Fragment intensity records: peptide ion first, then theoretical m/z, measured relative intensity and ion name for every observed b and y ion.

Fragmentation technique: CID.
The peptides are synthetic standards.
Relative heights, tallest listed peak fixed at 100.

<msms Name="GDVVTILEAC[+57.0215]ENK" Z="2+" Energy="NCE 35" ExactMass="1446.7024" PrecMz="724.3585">
<peak_mz>1301.604 1275.661 1187.561 1176.593 1077.525 1058.519 976.477 898.488 863.393 827.451 750.309 698.408 638.334 621.266 588.800 585.324 550.229 539.266 488.742 472.240 432.200 390.198 371.193 272.124 261.156</peak_mz>
<intensity>13 1 11 8 47 16 30 50 100 47 76 53 4 52 3 41 62 3 1 12 10 8 15 9 4</intensity>
<label>"b(12)" "y(11)" "b(11)" "y(10)" "y(9)" "b(10)" "y(8)" "b(9)" "y(7)" "b(8)" "y(6)" "b(7)" "y(11)^2" "y(5)" "y(10)^2" "b(6)" "y(4)" "y(9)^2" "y(8)^2" "b(5)" "y(7)^2" "y(3)" "b(4)" "b(3)" "y(2)"</label>
</msms>

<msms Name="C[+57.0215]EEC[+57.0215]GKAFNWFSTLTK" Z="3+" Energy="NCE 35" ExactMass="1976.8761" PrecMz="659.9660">
<peak_mz>1516.598 1282.498 1214.620 1143.583 1096.419 996.515 982.376 916.393 909.430 882.472 865.869 844.909 809.327 780.387 764.270 758.803 715.287 700.372 696.393 671.861 641.753 579.154 572.295 549.324 548.713 498.761 491.691 462.292 441.740 419.123 418.157 382.639 361.245 290.081 275.166 248.160</peak_mz>
<intensity>1 1 4 3 6 15 7 4 10 39 25 86 4 36 4 3 5 23 47 4 100 9 5 21 10 6 6 9 3 11 6 2 4 14 1 4</intensity>
<label>"b(12)" "b(10)" "y(10)" "y(9)" "b(9)" "y(8)" "b(8)" "b(15)^2" "y(15)^2" "y(7)" "b(14)^2" "y(14)^2" "b(13)^2" "y(13)^2" "b(6)" "b(12)^2" "b(11)^2" "y(12)^2" "y(6)" "y(11)^2" "b(10)^2" "b(4)" "y(9)^2" "y(5)" "b(9)^2" "y(8)^2" "b(8)^2" "y(4)" "y(7)^2" "b(3)" "b(7)^2" "b(6)^2" "y(3)" "b(2)" "y(5)^2" "y(2)"</label>
</msms>

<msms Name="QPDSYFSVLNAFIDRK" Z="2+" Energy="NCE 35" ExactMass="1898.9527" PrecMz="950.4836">
<peak_mz>1753.854 1674.849 1597.753 1559.822 1482.726 1472.790 1369.642 1309.726 1222.574 1162.658 1151.537 1075.626 1037.494 976.557 924.410 886.454 877.431 863.473 837.928 825.341 780.414 749.430 738.309 678.393 655.367 591.241 581.833 538.317 531.325 428.178 418.241 341.146 303.214</peak_mz>
<intensity>1 3 11 9 2 2 2 15 1 22 5 11 5 25 6 18 65 23 100 5 94 14 5 18 7 3 1 1 7 1 9 3 29</intensity>
<label>"b(15)" "y(14)" "b(14)" "y(13)" "b(13)" "y(12)" "b(12)" "y(11)" "b(11)" "y(10)" "b(10)" "y(9)" "b(9)" "y(8)" "b(8)" "y(15)^2" "b(15)^2" "y(7)" "y(14)^2" "b(7)" "y(13)^2" "y(6)" "b(6)" "y(5)" "y(11)^2" "b(5)" "y(10)^2" "y(9)^2" "y(4)" "b(4)" "y(3)" "b(3)" "y(2)"</label>
</msms>

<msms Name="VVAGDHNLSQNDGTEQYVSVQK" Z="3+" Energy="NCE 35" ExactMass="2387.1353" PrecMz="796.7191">
<peak_mz>1665.746 1537.688 1408.645 1367.644 1307.597 1253.601 1250.576 1138.574 1135.549 1081.552 1031.477 1021.506 980.505 893.448 851.462 833.377 806.416 769.348 748.355 723.404 704.826 693.331 684.326 654.302 627.304 625.792 579.289 569.791 568.278 560.340 511.257 490.756 461.272 442.230 374.240 275.171</peak_mz>
<intensity>1 2 5 3 3 7 6 13 7 5 4 9 25 11 27 20 10 33 9 33 15 2 13 5 7 21 3 4 12 32 1 3 100 1 9 6</intensity>
<label>"b(16)" "b(15)" "b(14)" "y(12)" "b(13)" "y(11)" "b(12)" "y(10)" "b(11)" "y(9)" "y(18)^2" "b(10)" "y(8)" "b(9)" "y(7)" "b(16)^2" "b(8)" "b(15)^2" "y(13)^2" "y(6)" "b(14)^2" "b(7)" "y(12)^2" "b(13)^2" "y(11)^2" "b(12)^2" "b(6)" "y(10)^2" "b(11)^2" "y(5)" "b(10)^2" "y(8)^2" "y(4)" "b(5)" "y(3)" "y(2)"</label>
</msms>

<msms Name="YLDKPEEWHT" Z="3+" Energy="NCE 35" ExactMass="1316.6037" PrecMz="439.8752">
<peak_mz>1061.494 1041.464 926.437 875.415 798.342 746.372 701.289 617.329 599.780 577.777 572.246 531.251 521.235 520.277 443.204 399.674 392.182 373.690 351.148 309.168 286.627 277.155 257.124 222.106 129.066</peak_mz>
<intensity>1 1 1 1 7 1 1 1 2 23 1 1 100 1 1 1 1 1 1 1 1 10 1 1 1</intensity>
<label>"b(8)" "y(8)" "y(7)" "b(7)" "y(6)" "b(6)" "y(5)" "b(5)" "b(9)^2" "y(9)^2" "y(4)" "b(8)^2" "y(8)^2" "b(4)" "y(3)" "y(6)^2" "b(3)" "b(6)^2" "y(5)^2" "b(5)^2" "y(4)^2" "b(2)" "y(2)" "y(3)^2" "y(2)^2"</label>
</msms>

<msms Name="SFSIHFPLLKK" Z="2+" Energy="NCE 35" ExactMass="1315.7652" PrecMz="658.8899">
<peak_mz>1170.667 1082.672 1042.572 995.640 929.488 882.556 816.404 745.497 719.351 615.374 598.429 585.837 572.283 541.840 521.790 501.376 498.324 465.248 441.782 435.224 408.706 388.292 373.252 360.179 322.140 275.208 235.108</peak_mz>
<intensity>36 21 78 11 21 100 2 91 51 9 70 3 41 74 1 4 16 1 34 2 1 6 1 1 16 11 11</intensity>
<label>"b(10)" "y(9)" "b(9)" "y(8)" "b(8)" "y(7)" "b(7)" "y(6)" "b(6)" "y(10)^2" "y(5)" "b(10)^2" "b(5)" "y(9)^2" "b(9)^2" "y(4)" "y(8)^2" "b(8)^2" "y(7)^2" "b(4)" "b(7)^2" "y(3)" "y(6)^2" "b(6)^2" "b(3)" "y(2)" "b(2)"</label>
</msms>

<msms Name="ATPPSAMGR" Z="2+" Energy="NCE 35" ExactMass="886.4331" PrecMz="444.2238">
<peak_mz>715.356 713.329 656.307 618.303 525.267 521.250 454.230 408.705 367.198 363.181 358.181 270.145 261.129 232.140 175.119 173.092</peak_mz>
<intensity>6 1 1 1 1 1 1 1 1 1 100 1 1 1 1 2</intensity>
<label>"y(7)" "b(8)" "b(7)" "y(6)" "b(6)" "y(5)" "b(5)" "y(8)^2" "b(4)" "y(3)" "y(7)^2" "b(3)" "y(5)^2" "y(2)" "y(1)" "b(2)"</label>
</msms>

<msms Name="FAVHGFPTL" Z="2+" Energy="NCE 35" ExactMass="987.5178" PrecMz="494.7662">
<peak_mz>857.430 841.457 770.420 756.383 671.351 659.330 534.292 512.262 477.271 455.240 429.219 385.713 378.695 336.179 330.202 330.169 318.181 233.150 228.124 219.113</peak_mz>
<intensity>22 1 5 9 3 100 3 3 17 7 67 1 8 1 79 79 2 9 1 4</intensity>
<label>"b(8)" "y(8)" "y(7)" "b(7)" "y(6)" "b(6)" "y(5)" "b(5)" "y(4)" "b(4)" "b(8)^2" "y(7)^2" "b(7)^2" "y(6)^2" "y(3)" "b(6)^2" "b(3)" "y(2)" "b(4)^2" "b(2)"</label>
</msms>

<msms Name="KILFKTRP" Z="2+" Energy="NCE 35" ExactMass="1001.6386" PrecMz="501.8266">
<peak_mz>887.583 874.551 761.467 731.481 648.383 630.434 502.339 444.295 437.779 381.237 373.219 366.244 355.270 324.695 315.721 272.172 251.161 242.186</peak_mz>
<intensity>6 32 100 2 57 16 1 47 71 30 33 2 18 5 5 6 1 23</intensity>
<label>"b(7)" "y(7)" "y(6)" "b(6)" "y(5)" "b(5)" "b(4)" "b(7)^2" "y(7)^2" "y(6)^2" "y(3)" "b(6)^2" "b(3)" "y(5)^2" "b(5)^2" "y(2)" "y(4)^2" "b(2)"</label>
</msms>

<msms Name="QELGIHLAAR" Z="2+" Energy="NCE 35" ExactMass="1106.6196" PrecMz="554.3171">
<peak_mz>979.568 933.515 862.478 850.526 737.442 680.420 567.336 541.298 490.288 467.261 431.743 430.277 425.767 371.193 369.224 317.193 284.172 258.108 246.156 175.119</peak_mz>
<intensity>12 46 33 93 64 30 100 12 52 36 29 43 78 36 36 22 14 45 12 40</intensity>
<label>"y(9)" "b(9)" "b(8)" "y(8)" "y(7)" "y(6)" "y(5)" "b(5)" "y(9)^2" "b(9)^2" "b(8)^2" "y(4)" "y(8)^2" "b(3)" "y(7)^2" "y(3)" "y(5)^2" "b(2)" "y(2)" "y(1)"</label>
</msms>

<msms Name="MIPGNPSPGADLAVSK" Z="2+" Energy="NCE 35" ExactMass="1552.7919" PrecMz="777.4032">
<peak_mz>1407.694 1320.662 1309.675 1212.622 1155.600 1150.556 1041.557 1037.472 944.505 922.445 857.473 851.408 794.387 760.420 711.883 703.398 697.334 655.341 632.361 610.302 578.304 521.282 517.334 513.249 472.756 429.240 404.250 399.206 342.185 333.213 245.132 234.145</peak_mz>
<intensity>1 1 2 1 1 1 8 1 1 1 2 1 1 1 1 1 1 100 1 1 1 1 1 1 1 1 1 1 1 1 1 1</intensity>
<label>"b(15)" "b(14)" "y(14)" "y(13)" "y(12)" "b(12)" "y(11)" "b(11)" "y(10)" "b(10)" "y(9)" "b(9)" "b(8)" "y(8)" "y(15)^2" "y(7)" "b(7)" "y(14)^2" "y(6)" "b(6)" "y(12)^2" "y(11)^2" "y(5)" "b(5)" "y(10)^2" "y(9)^2" "y(4)" "b(4)" "b(3)" "y(3)" "b(2)" "y(2)"</label>
</msms>

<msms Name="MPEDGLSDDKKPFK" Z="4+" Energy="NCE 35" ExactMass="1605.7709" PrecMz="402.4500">
<peak_mz>1088.456 960.362 845.335 738.372 730.840 730.308 689.846 657.306 647.424 643.276 625.325 567.811 539.301 530.192 519.329 492.584 487.562 482.759 473.170 460.233 439.243 438.540 417.219 406.189 391.234 381.729 378.877 359.869 358.143 324.216 322.175 294.181 293.164 260.168 254.822 229.101 216.479 196.121 147.113</peak_mz>
<intensity>1 1 1 1 1 1 1 1 1 2 2 1 2 15 1 100 8 31 2 1 3 1 1 1 2 5 3 3 1 5 7 1 1 1 2 1 6 1 2</intensity>
<label>"b(10)" "b(9)" "b(8)" "y(13)^2" "b(13)^2" "b(7)" "y(12)^2" "b(12)^2" "y(5)" "b(6)" "y(11)^2" "y(10)^2" "y(9)^2" "b(5)" "y(4)" "y(13)^3" "b(13)^3" "y(8)^2" "b(4)" "y(12)^3" "y(7)^2" "b(12)^3" "y(11)^3" "b(11)^3" "y(3)" "y(6)^2" "y(10)^3" "y(9)^3" "b(3)" "y(5)^2" "y(8)^3" "y(2)" "y(7)^3" "y(4)^2" "y(6)^3" "b(2)" "y(5)^3" "y(3)^2" "y(1)"</label>
</msms>